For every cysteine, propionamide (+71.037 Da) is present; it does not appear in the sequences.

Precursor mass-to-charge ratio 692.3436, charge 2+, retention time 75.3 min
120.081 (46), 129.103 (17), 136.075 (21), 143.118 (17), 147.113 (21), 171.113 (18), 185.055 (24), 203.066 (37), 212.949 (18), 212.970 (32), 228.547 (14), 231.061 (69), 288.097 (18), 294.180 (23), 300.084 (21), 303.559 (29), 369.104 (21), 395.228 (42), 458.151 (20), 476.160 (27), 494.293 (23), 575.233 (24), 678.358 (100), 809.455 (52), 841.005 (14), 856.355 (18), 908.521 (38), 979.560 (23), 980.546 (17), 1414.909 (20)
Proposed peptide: DDSSAVIW[Oxidation]VTFK, probability 75%
Neutral mass: 1382.673 Da
Fragment matches:
120.081 46 imm F
129.103 17 y1-H2O
136.075 21 unassigned
143.118 17 AV-CO internal
147.113 21 y1
171.113 18 AV internal
185.055 24 unassigned
203.066 37 a2
212.949 18 unassigned
212.970 32 unassigned
228.547 14 unassigned
231.061 69 b2
288.097 18 unassigned
294.180 23 y2
300.084 21 b3-H2O
303.559 29 unassigned
369.104 21 unassigned
395.228 42 y3
458.151 20 b5-H2O
476.160 27 b5
494.293 23 y4
575.233 24 b6
678.358 100 y5-H2O
809.455 52 y6
841.005 14 unassigned
856.355 18 unassigned
908.521 38 y7
979.560 23 y8
980.546 17 unassigned
1414.909 20 unassigned

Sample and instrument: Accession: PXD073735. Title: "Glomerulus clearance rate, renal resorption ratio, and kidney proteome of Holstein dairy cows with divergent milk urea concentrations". Sample organism: Bos taurus. Experimental condition: strain: German Holstein; material: kidney cortex and medulla; medium: total mixed ration, 15% crude protein. Digestion of the proteins employed trypsin. The peptides were measured on Q Exactive HF.